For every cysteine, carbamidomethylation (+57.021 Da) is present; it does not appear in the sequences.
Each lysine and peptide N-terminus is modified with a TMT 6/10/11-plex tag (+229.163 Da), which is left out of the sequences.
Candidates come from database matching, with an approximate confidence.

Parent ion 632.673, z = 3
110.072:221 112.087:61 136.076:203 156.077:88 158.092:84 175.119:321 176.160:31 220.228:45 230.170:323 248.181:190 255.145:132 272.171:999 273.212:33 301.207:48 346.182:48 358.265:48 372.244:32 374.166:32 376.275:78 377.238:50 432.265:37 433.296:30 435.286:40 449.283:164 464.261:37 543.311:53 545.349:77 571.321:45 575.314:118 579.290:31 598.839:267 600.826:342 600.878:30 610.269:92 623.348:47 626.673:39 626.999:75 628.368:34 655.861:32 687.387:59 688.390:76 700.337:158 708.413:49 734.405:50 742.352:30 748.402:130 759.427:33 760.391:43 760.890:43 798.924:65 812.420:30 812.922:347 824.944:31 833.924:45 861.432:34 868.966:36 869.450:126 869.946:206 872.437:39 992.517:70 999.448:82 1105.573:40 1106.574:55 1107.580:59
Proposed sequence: FYKPSDNGQEPR (99%)
PTMs: only the fixed ones | Explained intensity: 54% | Cleavages seen: 7 of 11 | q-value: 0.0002 | Observed mass: 1894.997 Da | Residues the ladder does not order: Y2-K3, P4-D6, G8-Q9
Explained peaks: 112.087 -> imm. R-NH3, 136.076 -> imm. Y, 158.092 -> y1-NH3, 175.119 -> y1, 230.170 -> intact tag, 255.145 -> y2-NH3, 272.171 -> y2, 377.238 -> b1, 449.283 -> b3(2+), 598.839 -> b6(2+), 626.673 -> precursor-H2O(3+), 626.999 -> precursor-NH3(3+), 655.861 -> b7(2+), 700.337 -> y6, 748.402 -> b9(2+), 760.391 -> y11(2+), 760.890 -> y11(2+) 13C, 812.922 -> b10(2+), 999.448 -> y9

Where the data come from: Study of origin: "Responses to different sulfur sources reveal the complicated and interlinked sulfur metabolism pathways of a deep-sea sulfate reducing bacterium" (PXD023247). This one is from Oceanidesulfovibrio marinus. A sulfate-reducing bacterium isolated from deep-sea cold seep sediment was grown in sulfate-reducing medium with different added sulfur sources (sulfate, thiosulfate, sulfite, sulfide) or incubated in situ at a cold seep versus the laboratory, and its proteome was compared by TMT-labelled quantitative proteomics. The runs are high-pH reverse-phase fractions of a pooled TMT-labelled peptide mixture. The sample: run type: fraction series; strain: CS1; material: cells. Digestion of the proteins employed trypsin. Recorded with HCD fragmentation (instrument: Q Exactive Plus).